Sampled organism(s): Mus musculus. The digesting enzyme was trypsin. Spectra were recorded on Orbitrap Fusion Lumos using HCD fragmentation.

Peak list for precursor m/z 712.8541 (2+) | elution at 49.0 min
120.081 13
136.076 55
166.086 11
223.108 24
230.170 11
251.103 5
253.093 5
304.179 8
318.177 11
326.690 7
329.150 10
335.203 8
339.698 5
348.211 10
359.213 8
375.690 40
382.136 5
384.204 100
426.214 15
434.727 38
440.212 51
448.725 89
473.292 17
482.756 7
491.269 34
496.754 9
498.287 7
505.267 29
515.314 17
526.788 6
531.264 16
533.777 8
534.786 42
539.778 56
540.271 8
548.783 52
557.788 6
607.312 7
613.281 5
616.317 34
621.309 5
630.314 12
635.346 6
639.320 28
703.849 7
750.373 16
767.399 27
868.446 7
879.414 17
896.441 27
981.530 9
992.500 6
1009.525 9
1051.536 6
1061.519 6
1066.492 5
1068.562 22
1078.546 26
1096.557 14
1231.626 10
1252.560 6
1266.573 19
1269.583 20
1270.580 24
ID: [TMT6plex]-ERHDELSYF, probability 99%
Mods: a TMT 6/10/11-plex tag on the N-terminus | Chemical formula: C61[13C]4H94N15[15N]O20 | Mass error: +0.1 ppm | Matched intensity: 67% | Backbone bonds with an ion: 7 of 8 | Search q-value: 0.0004 | Protein: Cystatin-B (Cstb, Q62426) | Residues: 90-98
Fragment annotation: 120.081 -> F immonium, 136.076 -> Y immonium, 166.086 -> y1+, 223.108 -> internal SY-CO, 230.170 -> intact tag, 251.103 -> internal SY, 253.093 -> internal HD, 329.150 -> y2+, 359.213 -> b1+, 375.690 -> b4-NH3++, 382.136 -> internal HDE, 384.204 -> b4++, 440.212 -> b5-NH3++, 448.725 -> b5++, 496.754 -> b6-NH3++, 498.287 -> b2-NH3+, 505.267 -> b6++, 515.314 -> b2+, 539.778 -> b7-H2O++, 540.271 -> b7-NH3++, 548.783 -> b7++, 621.309 -> b8-H2O++, 630.314 -> b8++, 635.346 -> b3-NH3+, 703.849 -> p-H2O++, 750.373 -> b4-NH3+, 767.399 -> b4+, 868.446 -> a5+, 879.414 -> b5-NH3+, 896.441 -> b5+, 981.530 -> a6+, 992.500 -> b6-NH3+, 1009.525 -> b6+, 1066.492 -> y8+, 1068.562 -> a7+, 1078.546 -> b7-H2O+, 1096.557 -> b7+